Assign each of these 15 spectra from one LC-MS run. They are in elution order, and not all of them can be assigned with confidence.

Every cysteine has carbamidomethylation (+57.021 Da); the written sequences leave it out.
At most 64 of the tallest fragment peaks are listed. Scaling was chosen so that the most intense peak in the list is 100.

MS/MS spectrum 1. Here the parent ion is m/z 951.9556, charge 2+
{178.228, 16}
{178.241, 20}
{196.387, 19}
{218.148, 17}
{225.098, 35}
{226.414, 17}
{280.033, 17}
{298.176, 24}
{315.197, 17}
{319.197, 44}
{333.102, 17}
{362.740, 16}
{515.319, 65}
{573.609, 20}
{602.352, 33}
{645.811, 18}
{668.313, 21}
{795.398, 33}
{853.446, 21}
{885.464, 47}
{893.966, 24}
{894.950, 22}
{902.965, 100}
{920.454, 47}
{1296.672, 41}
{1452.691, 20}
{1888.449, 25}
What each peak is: 218.148 y2+ +AK | 319.197 y3+ +T | 515.319 y5+ +PV | 602.352 y6+ +S | 885.464 y9+ +PDA | 1296.672 y13+ | 795.398 y16-H3PO4++ | 920.454 b9-H3PO4+ | 645.811 b13-H3PO4++ | 902.965 parent-H3PO4++ | 225.098 int. SH | 298.176 int. PSL
Top candidate: KSHSS(ph)PSLNPDASPVTAK
Confidence: favoured, 70%
Not ruled out: KSHS(ph)SPSLNPDASPVTAK [outside chance, 10%]; KS(ph)HSSPSLNPDASPVTAK [outside chance, 5%]
Source protein: PH and SEC7 domain-containing protein 3 (Psd3, Q2PFD7); Residues: 997-1014; Neutral mass: 1901.897 Da

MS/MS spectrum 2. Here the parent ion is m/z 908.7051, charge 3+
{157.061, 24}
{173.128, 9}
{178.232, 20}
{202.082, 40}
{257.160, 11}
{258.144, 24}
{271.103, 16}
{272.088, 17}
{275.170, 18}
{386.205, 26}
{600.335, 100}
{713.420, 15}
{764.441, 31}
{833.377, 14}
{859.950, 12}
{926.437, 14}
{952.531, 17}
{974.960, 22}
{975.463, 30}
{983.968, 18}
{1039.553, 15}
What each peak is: no ion series assigned
Top candidate: unassigned
Neutral mass: 2723.093 Da

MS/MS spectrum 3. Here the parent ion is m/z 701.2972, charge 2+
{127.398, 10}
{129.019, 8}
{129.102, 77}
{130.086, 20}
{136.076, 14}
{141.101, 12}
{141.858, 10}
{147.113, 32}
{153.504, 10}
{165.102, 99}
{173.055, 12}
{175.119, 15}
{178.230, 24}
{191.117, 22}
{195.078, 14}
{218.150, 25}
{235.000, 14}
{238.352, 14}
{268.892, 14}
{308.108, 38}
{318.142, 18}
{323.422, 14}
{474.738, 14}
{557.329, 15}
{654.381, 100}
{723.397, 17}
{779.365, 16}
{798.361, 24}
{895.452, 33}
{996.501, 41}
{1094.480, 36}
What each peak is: 147.113 y1+ +K | 218.150 y2+ +A | 557.329 y5+ +PLE | 654.381 y6+ +P | 1094.480 y10+ | 308.108 b2+ +FC | 129.102 y1-H2O+ | 130.086 y1-NH3+ | 723.397 y7-H3PO4+ | 895.452 y9-H3PO4+ | 996.501 y10-H3PO4+ | 173.055 int. GD
Top candidate: FCTGDS(ph)PPLEAK
Confidence: probable, 90%
Not ruled out: n/a
Calculated mass: 1400.5683 Da; Source protein: Ankyrin repeat domain-containing protein SOWAHC (Sowahc, Q8C0J6); Residues: 77-88; Neutral mass: 1400.580 Da; Residues the ladder does not order: F1-C2, T3-S6, P8-E10

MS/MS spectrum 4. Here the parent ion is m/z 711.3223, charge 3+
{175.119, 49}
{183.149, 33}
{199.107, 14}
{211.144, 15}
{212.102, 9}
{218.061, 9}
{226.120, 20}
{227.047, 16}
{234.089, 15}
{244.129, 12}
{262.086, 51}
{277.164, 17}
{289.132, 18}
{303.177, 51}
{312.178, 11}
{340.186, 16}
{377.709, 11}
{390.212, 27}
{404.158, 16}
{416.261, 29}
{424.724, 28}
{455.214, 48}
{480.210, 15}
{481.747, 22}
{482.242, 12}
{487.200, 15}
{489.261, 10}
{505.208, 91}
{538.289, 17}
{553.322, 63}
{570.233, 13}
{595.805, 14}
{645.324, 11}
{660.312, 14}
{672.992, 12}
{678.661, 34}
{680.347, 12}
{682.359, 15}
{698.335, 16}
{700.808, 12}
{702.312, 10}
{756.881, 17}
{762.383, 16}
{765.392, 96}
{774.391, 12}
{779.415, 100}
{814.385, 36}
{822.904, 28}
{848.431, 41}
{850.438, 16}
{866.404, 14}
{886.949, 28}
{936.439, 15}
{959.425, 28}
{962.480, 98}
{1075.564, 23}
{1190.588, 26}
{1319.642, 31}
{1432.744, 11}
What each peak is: 175.119 y1+ +R | 303.177 y2+ +Q | 416.261 y3+ +I | 553.322 y4+ +H | 277.164 y4++ | 682.359 y5+ +E | 779.415 y6+ +P | 390.212 y6++ | 814.385 y13++ | 262.086 b2+ +TC | 505.208 b4+ +KD | 480.210 b8++ | 762.383 y6-NH3+ | 848.431 y7-H3PO4+ | 424.724 y7-H3PO4++ | 962.480 y8-H3PO4+ | 481.747 y8-H3PO4++ | 1075.564 y9-H3PO4+ | 538.289 y9-H3PO4++ | 1190.588 y10-H3PO4+ | 595.805 y10-H3PO4++ | 1319.642 y11-H3PO4+ | 765.392 y13-H3PO4++ | 822.904 y14-H3PO4++ | 886.949 y15-H3PO4++ | 487.200 b4-H2O+ | 866.404 b15-H3PO4++ | 234.089 a2+ | 678.661 parent-H3PO4+++ | 183.149 int. PI-CO | 211.144 int. PI | 244.129 int. KD | 289.132 int. CK | 340.186 int. PIE | 404.158 int. CKD | 455.214 int. DPIE
Top candidate: TCKDPIEDINS(ph)PEHIQR
Confidence: secure, 99%
Not ruled out: n/a
Calculated mass: 2130.9405 Da; Source protein: Gamma-aminobutyric acid type B receptor subunit 2 (Gabbr2, Q80T41); Residues: 873-889; Neutral mass: 2130.945 Da; Residues the ladder does not order: T1-C2, K3-D4, P5-D8, I9-S11

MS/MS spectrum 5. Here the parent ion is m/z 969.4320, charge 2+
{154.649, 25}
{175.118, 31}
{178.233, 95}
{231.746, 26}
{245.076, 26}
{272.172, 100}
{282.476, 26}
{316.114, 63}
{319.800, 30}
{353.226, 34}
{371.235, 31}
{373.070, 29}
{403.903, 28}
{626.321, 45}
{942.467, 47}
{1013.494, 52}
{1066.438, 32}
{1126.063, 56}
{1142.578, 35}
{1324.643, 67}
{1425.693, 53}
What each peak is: 175.118 y1+ +R | 272.172 y2+ +P | 626.321 y6+ | 942.467 y10+ | 1013.494 y11+ +A | 316.114 b3+ +ADE | 1324.643 y14-H3PO4+ | 1425.693 y15-H3PO4+ | 245.076 int. DE
Top candidate: ADEVTLS(ph)EAGSTAGPAEPR
Confidence: probable, 85%
Not ruled out: n/a
Calculated mass: 1936.8415 Da; Source protein: Paralemmin-1 (Palm, Q9Z0P4); Residues: 238-256; Neutral mass: 1936.849 Da; Residues the ladder does not order: A1-E3, V4-E8, G10-A13, G14-E17

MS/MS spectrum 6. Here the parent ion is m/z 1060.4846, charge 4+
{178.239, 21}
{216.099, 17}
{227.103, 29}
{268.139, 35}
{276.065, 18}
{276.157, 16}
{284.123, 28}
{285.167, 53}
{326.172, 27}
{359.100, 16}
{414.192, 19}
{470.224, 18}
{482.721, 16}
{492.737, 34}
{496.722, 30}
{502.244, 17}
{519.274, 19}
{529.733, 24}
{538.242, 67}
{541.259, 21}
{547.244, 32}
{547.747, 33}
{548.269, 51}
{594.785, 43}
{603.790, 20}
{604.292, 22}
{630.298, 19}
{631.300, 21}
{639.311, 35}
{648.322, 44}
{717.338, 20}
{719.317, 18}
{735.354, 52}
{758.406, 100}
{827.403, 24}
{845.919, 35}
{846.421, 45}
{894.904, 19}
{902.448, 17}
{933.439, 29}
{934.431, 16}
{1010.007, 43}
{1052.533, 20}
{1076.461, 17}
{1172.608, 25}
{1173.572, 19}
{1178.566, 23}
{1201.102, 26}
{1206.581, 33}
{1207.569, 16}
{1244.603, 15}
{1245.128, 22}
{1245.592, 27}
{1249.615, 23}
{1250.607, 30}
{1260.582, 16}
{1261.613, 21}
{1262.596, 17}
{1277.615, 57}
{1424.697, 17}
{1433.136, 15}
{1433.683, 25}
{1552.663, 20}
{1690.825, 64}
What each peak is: 276.157 y2+ +EK | 548.269 y5+ +GSQ | 758.406 y7+ +PL | 894.904 y15++ | 285.167 b2+ +QR | 519.274 b4+ +PH | 648.322 b5+ +E | 735.354 b6+ +S | 496.722 b8++ +PC | 547.244 b9++ +T | 1206.581 b10+ +L | 603.790 b10++ | 1277.615 b11+ +A | 639.311 b11++ | 719.317 b12++ +C | 1552.663 b13+ +D | 1052.533 y10-H3PO4+ | 1690.825 y15-H3PO4+ | 845.919 y15-H3PO4++ | 902.448 y16-H3PO4++ | 1010.007 y18-H3PO4++ | 1172.608 y21-H3PO4++ | 1201.102 y22-H3PO4++ | 1244.603 y23-H3PO4++ | 268.139 b2-NH3+ | 502.244 b4-NH3+ | 631.300 b5-NH3+ | 717.338 b6-H2O+ | 1076.461 b9-NH3+ | 538.242 b9-H2O++ | 594.785 b10-H2O++ | 1260.582 b11-NH3+ | 1249.615 a11+ | 216.099 int. SQ | 227.103 int. PE | 276.065 int. CD | 284.123 int. GPE | 326.172 int. PEV | 414.192 int. PCR | 541.259 int. PEVSQ | 547.747 b9++ M+1 | 604.292 b10++ M+1 | 846.421 y15-H3PO4++ M+1 | 1250.607 a11+ M+1
Top candidate: QRPHESPCTLACDTSGPEVSQIPCRPQPQS(ph)PLGSQEK
Confidence: secure, 99%
Not ruled out: n/a
Calculated mass: 4237.8980 Da; Source protein: BTB/POZ domain-containing protein 8 (Btbd8, D3YUB6); Residues: 964-1000; Neutral mass: 4237.909 Da; Residues the ladder does not order: Q1-R2, P3-H4, P7-C8, T14-I22, P23-S30, P31-L32, G33-Q35, E36-K37

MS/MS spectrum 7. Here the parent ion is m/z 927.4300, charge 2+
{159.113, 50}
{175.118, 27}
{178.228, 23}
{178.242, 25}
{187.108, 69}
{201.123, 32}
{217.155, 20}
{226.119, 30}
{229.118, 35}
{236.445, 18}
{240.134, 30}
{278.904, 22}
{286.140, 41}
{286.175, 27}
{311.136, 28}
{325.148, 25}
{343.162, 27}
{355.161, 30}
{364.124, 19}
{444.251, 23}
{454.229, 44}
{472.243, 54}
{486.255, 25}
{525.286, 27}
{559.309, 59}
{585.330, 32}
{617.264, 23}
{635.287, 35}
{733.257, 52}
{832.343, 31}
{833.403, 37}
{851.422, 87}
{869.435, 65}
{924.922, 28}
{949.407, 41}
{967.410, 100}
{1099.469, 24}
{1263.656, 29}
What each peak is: 217.155 y2+ +VV | 559.309 y6+ | 967.410 y10+ | 187.108 b2+ +SV | 286.175 b3+ +V | 472.243 b5+ +EG | 585.330 b6+ +I | 444.251 y5-H2O+ | 949.407 y10-H2O+ | 454.229 b5-H2O+ | 869.435 b9-H2O+ | 159.113 a2+ | 201.123 int. IS | 226.119 int. QP | 229.118 int. VE | 286.140 int. VEG | 343.162 int. PSGT
Top candidate: SVVEGISSQPGSS(ph)PSGTVV
Confidence: uncertain, 55%
Not ruled out: SVVEGISSQPGS(ph)SPSGTVV [outside chance, 15%]; SVVEGISS(ph)QPGSSPSGTVV [outside chance, 10%]; SVVEGIS(ph)SQPGSSPSGTVV [outside chance, 5%]
Source protein: Dystrophia myotonica WD repeat-containing protein (Dmwd, Q08274); Residues: 647-665; Neutral mass: 1852.845 Da

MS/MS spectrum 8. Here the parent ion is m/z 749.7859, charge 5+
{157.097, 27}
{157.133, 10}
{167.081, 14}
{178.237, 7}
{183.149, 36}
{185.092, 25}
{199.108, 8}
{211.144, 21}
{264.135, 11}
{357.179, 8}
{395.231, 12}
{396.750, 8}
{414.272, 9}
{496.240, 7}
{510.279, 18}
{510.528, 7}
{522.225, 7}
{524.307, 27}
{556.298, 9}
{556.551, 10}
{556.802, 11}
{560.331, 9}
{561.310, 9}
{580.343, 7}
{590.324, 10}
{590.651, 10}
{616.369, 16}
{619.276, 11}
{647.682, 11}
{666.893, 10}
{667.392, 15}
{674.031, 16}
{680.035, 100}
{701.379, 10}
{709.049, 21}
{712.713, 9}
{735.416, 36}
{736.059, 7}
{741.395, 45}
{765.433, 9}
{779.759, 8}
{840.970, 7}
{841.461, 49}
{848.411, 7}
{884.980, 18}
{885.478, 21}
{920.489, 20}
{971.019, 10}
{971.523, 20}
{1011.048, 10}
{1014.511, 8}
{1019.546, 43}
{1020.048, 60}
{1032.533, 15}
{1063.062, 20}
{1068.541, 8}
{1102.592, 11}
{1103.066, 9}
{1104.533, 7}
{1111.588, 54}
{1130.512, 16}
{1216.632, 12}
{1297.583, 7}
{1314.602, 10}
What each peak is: 396.750 y7++ | 524.307 y10++ +PAS | 616.369 y12++ +LA | 666.893 y13++ +T | 735.416 y14++ +H | 840.970 y16++ +PN | 414.272 b4+ | 1130.512 b10+ | 1314.602 b12+ +PS | 1102.592 y22-NH3++ | 580.343 b6-H3PO4+ | 1032.533 b10-H3PO4+ | 1216.632 b12-H3PO4+ | 1297.583 b12-NH3+ | 157.133 a2+ | 667.392 y13++ M+1
Top candidate: IAKTPS(ph)PPEEPSPLPSPTASPNHTLAPASPAPVRPR
Confidence: probable, 85%
Not ruled out: n/a
Calculated mass: 3743.9036 Da; Neutral mass: 3743.893 Da; Residues the ladder does not order: I1-T4, P5-E10, P11-S12, P13-S20, P21-N22, L25-A26, P27-S29, P30-R36

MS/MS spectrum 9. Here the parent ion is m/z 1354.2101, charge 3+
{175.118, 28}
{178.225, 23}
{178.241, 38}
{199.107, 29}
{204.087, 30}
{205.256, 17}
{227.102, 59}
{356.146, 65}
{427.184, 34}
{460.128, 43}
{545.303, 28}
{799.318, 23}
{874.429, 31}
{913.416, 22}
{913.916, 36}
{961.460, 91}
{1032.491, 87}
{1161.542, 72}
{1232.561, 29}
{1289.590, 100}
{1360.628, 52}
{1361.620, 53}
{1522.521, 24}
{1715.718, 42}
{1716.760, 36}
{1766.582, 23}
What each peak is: 175.118 y1+ +R | 545.303 y4+ +EQL | 874.429 y7+ +AEE | 961.460 y8+ +S | 1032.491 y9+ +A | 1161.542 y10+ +E | 1232.561 y11+ +A | 1289.590 y12+ +G | 1360.628 y13+ +A | 913.416 y17-H2O++ | 199.107 int. PE-CO | 227.102 int. PE | 356.146 int. PEE | 427.184 int. PEEA | 913.916 y17-H2O++ M+1
Top candidate: (ac)-MDGDGDPESVSHPEEAS(ph)PEEQPEEAGAEASAEEEQLR
Confidence: uncertain, 60%
Not ruled out: (ac)-MDGDGDPESVS(ph)HPEEASPEEQPEEAGAEASAEEEQLR [outside chance, 15%]; (ac)-MDGDGDPES(ph)VSHPEEASPEEQPEEAGAEASAEEEQLR [outside chance, 15%]
Source protein: F-box only protein 2 (Fbxo2, Q80UW2); Residues: 1-37; Neutral mass: 4059.608 Da

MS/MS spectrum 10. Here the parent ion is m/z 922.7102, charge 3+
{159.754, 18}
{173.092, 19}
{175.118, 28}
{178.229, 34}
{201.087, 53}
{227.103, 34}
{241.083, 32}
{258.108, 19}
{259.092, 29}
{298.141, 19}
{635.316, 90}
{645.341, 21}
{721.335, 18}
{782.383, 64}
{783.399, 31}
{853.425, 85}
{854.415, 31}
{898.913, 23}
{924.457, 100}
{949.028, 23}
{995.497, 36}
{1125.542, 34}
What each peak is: 175.118 y1+ +R | 635.316 y5+ | 782.383 y6+ +F | 853.425 y7+ +A | 924.457 y8+ +A | 995.497 y9+ +A | 173.092 int. AE-CO | 201.087 int. AE | 227.103 int. PE | 241.083 int. EE-H2O | 259.092 int. EE | 298.141 int. PEA
Top candidate: AQNS(ph)TDSAAEEEEEAEAAAFPEAYR
Confidence: uncertain, 40%
Not ruled out: AQNSTDS(ph)AAEEEEEAEAAAFPEAYR [outside chance, 30%]; AQNST(ph)DSAAEEEEEAEAAAFPEAYR [outside chance, 20%]
Source protein: Brain-enriched guanylate kinase-associated protein (Begain, Q68EF6); Residues: 259-283; Neutral mass: 2765.109 Da

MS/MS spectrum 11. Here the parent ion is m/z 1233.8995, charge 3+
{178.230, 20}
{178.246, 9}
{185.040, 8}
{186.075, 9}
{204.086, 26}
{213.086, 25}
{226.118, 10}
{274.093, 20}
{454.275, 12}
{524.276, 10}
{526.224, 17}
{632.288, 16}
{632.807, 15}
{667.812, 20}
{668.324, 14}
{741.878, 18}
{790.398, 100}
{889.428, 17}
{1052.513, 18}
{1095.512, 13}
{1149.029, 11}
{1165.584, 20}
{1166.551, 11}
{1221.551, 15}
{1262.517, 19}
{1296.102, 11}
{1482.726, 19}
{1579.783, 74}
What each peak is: 454.275 y4+ | 1052.513 y9+ | 1165.584 y10+ +I | 1482.726 y13+ +PGY | 741.878 y13++ | 1579.783 y14+ +P | 790.398 y14++ | 889.428 y16-H2O++ | 526.224 b6-H3PO4+ | 1095.512 b12-H3PO4+ | 1262.517 b13-H2O+ | 213.086 int. PD | 226.118 int. PQ
Top candidate: S(ph)PSANSPQSSAVSPTPDITSEPPGYIYSSNFHAVK
Confidence: outside chance, 15%
Not ruled out: SPSANS(ph)PQSSAVSPTPDITSEPPGYIYSSNFHAVK [outside chance, 15%]; SPSANSPQSSAVS(ph)PTPDITSEPPGYIYSSNFHAVK [outside chance, 5%]; SPSANSPQSSAVSPTPDITS(ph)EPPGYIYSSNFHAVK [outside chance, 5%]
Neutral mass: 3698.677 Da

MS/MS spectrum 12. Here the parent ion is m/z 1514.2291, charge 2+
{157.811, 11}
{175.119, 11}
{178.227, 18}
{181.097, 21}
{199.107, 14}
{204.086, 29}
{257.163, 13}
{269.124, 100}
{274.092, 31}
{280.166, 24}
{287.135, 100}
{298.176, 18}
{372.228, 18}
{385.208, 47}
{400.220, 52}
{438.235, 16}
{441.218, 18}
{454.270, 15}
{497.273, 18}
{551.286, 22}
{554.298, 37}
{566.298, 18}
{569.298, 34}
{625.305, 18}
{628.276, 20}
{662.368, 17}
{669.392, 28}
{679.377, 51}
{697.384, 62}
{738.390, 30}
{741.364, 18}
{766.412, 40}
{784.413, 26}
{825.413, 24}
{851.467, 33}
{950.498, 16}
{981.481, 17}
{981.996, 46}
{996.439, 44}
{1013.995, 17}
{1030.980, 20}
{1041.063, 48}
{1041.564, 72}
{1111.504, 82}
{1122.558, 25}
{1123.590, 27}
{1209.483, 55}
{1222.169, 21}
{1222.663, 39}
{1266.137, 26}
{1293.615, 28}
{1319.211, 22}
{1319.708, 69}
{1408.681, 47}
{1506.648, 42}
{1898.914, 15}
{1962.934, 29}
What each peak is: 1209.483 y10+ | 1506.648 y13+ +PTV | 287.135 b3+ +GTQ | 400.220 b4+ +L | 497.273 b5+ +P | 697.384 b7+ +TV | 784.413 b8+ +S | 1111.504 y10-H3PO4+ | 1408.681 y13-H3PO4+ | 981.481 y18-H3PO4++ | 269.124 b3-H2O+ | 679.377 b7-H2O+ | 766.412 b8-H2O+ | 950.498 b10-H2O+ | 372.228 a4+ | 669.392 a7+ | 280.166 int. PTV-H2O | 298.176 int. PTV | 385.208 int. PTVS | 441.218 int. PPVM(ox) | 554.298 int. PPVM(ox)I | 625.305 int. PSPPVM(ox)
Top candidate: GTQLPTVSPSPPVM(ox)IPTVPHT(ph)EYIEGSP
Confidence: favoured, 75%
Not ruled out: GTQLPTVSPSPPVM(ox)IPTVPHTEYIEGS(ph)P [outside chance, 15%]
Source protein: Microtubule-associated protein 6 (Map6, Q7TSJ2); Residues: 879-906; Neutral mass: 3026.444 Da

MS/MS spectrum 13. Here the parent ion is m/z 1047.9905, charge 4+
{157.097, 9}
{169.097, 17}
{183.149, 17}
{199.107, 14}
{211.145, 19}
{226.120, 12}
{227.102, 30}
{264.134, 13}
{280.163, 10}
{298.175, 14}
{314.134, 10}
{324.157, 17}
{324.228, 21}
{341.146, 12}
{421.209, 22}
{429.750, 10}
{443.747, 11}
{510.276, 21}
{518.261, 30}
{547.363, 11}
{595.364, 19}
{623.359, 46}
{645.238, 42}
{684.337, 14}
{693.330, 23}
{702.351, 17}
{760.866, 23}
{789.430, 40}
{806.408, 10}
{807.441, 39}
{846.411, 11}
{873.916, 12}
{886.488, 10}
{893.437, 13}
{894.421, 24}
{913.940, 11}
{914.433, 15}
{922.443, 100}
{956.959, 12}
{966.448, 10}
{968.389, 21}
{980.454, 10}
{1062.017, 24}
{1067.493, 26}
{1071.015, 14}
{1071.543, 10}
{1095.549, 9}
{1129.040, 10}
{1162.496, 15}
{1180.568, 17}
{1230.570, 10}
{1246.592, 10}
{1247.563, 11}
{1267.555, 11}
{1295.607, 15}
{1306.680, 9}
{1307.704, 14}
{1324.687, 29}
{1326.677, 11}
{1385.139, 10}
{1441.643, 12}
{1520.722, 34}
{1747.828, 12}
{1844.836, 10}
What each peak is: 693.330 y5+ | 806.408 y6+ +I | 893.437 y7+ +S | 980.454 y8+ +S | 1067.493 y9+ +S | 1180.568 y10+ +L | 1295.607 y11+ +D | 1520.722 y13+ +PQ | 760.866 y13++ | 873.916 y15++ +PE | 922.443 y16++ +P | 169.097 b2+ +AP | 510.276 b5+ +MPL | 623.359 b6+ +L | 807.441 b8+ +PS | 1324.687 b13+ | 913.940 y16-NH3++ | 956.959 y17-H3PO4++ | 1062.017 y19-H3PO4++ | 1267.555 y22-H2O++ | 789.430 b8-H2O+ | 886.488 b9-H2O+ | 1306.680 b13-H2O+ | 595.364 a6+ | 183.149 int. PL-CO | 199.107 int. PE-CO | 211.145 int. PL | 226.120 int. PQ | 227.102 int. PE | 280.163 int. LPS-H2O | 298.175 int. LPS | 314.134 int. PES | 324.157 int. PPE | 324.228 int. PLL | 341.146 int. PQD | 421.209 int. PPPE | 518.261 int. PPPPE | 645.238 int. PESSED
Top candidate: APMPLLPSPPPPEPESSEDPIS(ph)PPEPQDLSSSICKEEK
Confidence: favoured, 75%
Not ruled out: APMPLLPS(ph)PPPPEPESSEDPISPPEPQDLSSSICKEEK [outside chance, 5%]
Neutral mass: 4187.933 Da

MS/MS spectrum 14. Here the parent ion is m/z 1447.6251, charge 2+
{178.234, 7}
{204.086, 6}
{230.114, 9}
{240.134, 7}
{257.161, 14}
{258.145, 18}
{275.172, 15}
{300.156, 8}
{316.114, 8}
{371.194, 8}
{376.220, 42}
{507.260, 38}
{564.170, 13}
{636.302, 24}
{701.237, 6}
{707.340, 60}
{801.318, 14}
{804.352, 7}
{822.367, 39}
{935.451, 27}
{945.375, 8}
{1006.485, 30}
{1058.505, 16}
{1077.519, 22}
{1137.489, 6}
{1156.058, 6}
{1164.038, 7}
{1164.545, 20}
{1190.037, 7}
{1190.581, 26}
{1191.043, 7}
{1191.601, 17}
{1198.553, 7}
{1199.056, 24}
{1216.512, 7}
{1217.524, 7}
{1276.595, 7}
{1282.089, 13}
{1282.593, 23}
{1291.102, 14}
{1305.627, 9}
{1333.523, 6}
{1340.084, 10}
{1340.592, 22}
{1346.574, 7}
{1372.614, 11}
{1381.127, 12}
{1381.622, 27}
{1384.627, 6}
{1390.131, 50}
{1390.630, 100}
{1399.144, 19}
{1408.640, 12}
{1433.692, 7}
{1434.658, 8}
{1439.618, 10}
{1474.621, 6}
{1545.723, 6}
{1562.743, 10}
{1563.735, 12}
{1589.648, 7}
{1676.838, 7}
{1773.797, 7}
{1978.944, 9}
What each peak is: 275.172 y2+ +QK | 376.220 y3+ +T | 507.260 y4+ +M | 636.302 y5+ +E | 707.340 y6+ +A | 822.367 y7+ +D | 935.451 y8+ +L | 1006.485 y9+ +A | 1077.519 y10+ +A | 1305.627 y12+ +DL | 1433.692 y13+ +Q | 1562.743 y14+ +E | 1164.038 y22++ | 257.161 y2-H2O+ | 258.145 y2-NH3+ | 804.352 y7-H2O+ | 1545.723 y14-NH3+ | 1198.553 y23-H2O++ | 1199.056 y23-NH3++ | 300.156 int. DLA | 316.114 int. DAE | 371.194 int. IEQ | 1563.735 y14+ M+1
Top candidate: S(ph)EPSSPDHGSSAIEQDLAALDAEMTQK
Confidence: uncertain, 40%
Not ruled out: SEPSS(ph)PDHGSSAIEQDLAALDAEMTQK [uncertain, 40%]; SEPS(ph)SPDHGSSAIEQDLAALDAEMTQK [outside chance, 5%]; SEPSSPDHGSS(ph)AIEQDLAALDAEMTQK [outside chance, 5%]
Neutral mass: 2893.236 Da

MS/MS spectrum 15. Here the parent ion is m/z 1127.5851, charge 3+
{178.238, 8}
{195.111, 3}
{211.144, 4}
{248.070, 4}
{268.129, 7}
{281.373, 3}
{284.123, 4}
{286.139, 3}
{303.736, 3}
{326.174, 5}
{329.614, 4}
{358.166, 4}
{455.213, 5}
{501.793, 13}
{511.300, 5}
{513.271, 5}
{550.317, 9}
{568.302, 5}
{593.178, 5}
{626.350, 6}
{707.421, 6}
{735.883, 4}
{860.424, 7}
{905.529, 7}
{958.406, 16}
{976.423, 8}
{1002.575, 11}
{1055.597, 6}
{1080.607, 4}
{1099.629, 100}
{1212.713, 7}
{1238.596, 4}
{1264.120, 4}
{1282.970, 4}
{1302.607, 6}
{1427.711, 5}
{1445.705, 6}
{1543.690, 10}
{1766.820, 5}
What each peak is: 511.300 y5+ | 707.421 y7+ +PV | 905.529 y9+ +PT | 1002.575 y10+ +P | 501.793 y10++ | 1099.629 y11+ +P | 550.317 y11++ | 1212.713 y12+ +L | 976.423 b9+ | 958.406 b9-H2O+ | 211.144 int. LP | 268.129 int. PST-H2O | 286.139 int. PST | 326.174 int. PLD | 455.213 int. PLDE | 513.271 int. PSTVQ | 568.302 int. PLDEL | 626.350 int. PSTVQL
Top candidate: HGLS(ph)SVDSLPLDELPSTVQLLPPPTPVPAPAR
Confidence: uncertain, 40%
Not ruled out: HGLSS(ph)VDSLPLDELPSTVQLLPPPTPVPAPAR [uncertain, 40%]; HGLSSVDS(ph)LPLDELPSTVQLLPPPTPVPAPAR [outside chance, 5%]
Source protein: Proline-rich transmembrane protein 3 (Prrt3, Q6PE13); Residues: 913-944; Neutral mass: 3379.733 Da

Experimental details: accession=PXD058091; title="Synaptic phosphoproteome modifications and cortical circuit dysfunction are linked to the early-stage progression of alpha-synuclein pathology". In terms of species, the sample is from Mus musculus. Conditions of this sample: strain: C57; material: sensorimotor cortex homogenate; treatment: alpha-synuclein preformed fibrils; time: 3 months post-injection; extract: phosphopeptide enrichment (PolyMAC). Digestion: trypsin. The spectra come from Orbitrap Fusion Lumos, and fragmentation was by HCD.